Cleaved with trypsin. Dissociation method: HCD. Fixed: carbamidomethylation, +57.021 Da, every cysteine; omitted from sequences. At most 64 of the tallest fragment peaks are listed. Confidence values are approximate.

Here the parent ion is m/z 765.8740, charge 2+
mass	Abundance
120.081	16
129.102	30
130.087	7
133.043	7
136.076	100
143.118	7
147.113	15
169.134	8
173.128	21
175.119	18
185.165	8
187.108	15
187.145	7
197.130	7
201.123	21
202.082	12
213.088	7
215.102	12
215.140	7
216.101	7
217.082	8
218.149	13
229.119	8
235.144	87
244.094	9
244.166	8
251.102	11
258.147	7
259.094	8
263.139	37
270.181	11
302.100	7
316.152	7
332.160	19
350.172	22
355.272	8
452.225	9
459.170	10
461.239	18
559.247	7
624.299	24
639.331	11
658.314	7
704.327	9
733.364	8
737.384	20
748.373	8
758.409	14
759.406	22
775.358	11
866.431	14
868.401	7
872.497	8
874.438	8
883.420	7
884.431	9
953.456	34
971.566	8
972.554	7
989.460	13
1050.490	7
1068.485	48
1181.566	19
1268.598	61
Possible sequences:
  VYSLDSELYNEAK (0.99)
Mods: none
Theoretical neutral mass: 1529.7250 Da
Precursor mass error: +5.5 ppm
Backbone bonds with an ion: 10 of 12
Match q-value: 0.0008
Order not fixed by the main ion series: V1-Y2, N10-E11
What each peak is: 129.102 y1-H2O, 130.087 y1-NH3, 136.076 Y immonium, 147.113 y1, 201.123 y2-NH3, 217.082 int SE, 218.149 y2, 229.119 int LD, 235.144 a2, 244.094 int NE, 251.102 int YS, 263.139 b2, 316.152 int SLD, 332.160 b3-H2O, 350.172 b3, 461.239 y4, 624.299 y5, 737.384 y6, 866.431 y7, 953.456 y8, 1068.485 y9, 1181.566 y10, 1268.598 y11